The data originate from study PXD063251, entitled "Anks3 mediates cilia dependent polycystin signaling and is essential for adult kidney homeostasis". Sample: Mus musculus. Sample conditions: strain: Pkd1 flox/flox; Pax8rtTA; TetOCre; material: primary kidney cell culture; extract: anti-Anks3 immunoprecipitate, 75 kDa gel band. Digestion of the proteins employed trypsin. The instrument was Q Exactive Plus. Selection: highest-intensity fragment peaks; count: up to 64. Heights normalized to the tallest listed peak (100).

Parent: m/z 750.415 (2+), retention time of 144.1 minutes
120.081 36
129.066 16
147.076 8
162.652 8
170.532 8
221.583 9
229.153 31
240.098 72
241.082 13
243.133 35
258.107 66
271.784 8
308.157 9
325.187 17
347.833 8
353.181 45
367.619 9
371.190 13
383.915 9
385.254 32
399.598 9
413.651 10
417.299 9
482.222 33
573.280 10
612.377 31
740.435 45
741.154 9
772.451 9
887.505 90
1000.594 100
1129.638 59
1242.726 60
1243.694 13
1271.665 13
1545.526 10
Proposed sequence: EQLELFQNIRPL - 99%
Modified residues: none | Protein: GTP-binding protein 4 (Gtpbp4, Q99ME9) | Location: 267-278 | Organism: Mus musculus | Measured neutral mass: 1498.815 Da | Order not fixed by the main ion series: E1-Q2, N8-I9, P11-L12
Ions assigned: 120.081 (imm. F) | 229.153 (y2) | 240.098 (b2-18) | 241.082 (b2-17) | 243.133 (LE internal) | 258.107 (b2) | 353.181 (b3-18) | 371.190 (b3) | 385.254 (y3) | 482.222 (b4-18) | 612.377 (y5) | 740.435 (y6) | 887.505 (y7) | 1000.594 (y8) | 1129.638 (y9) | 1242.726 (y10) | 1271.665 (b10)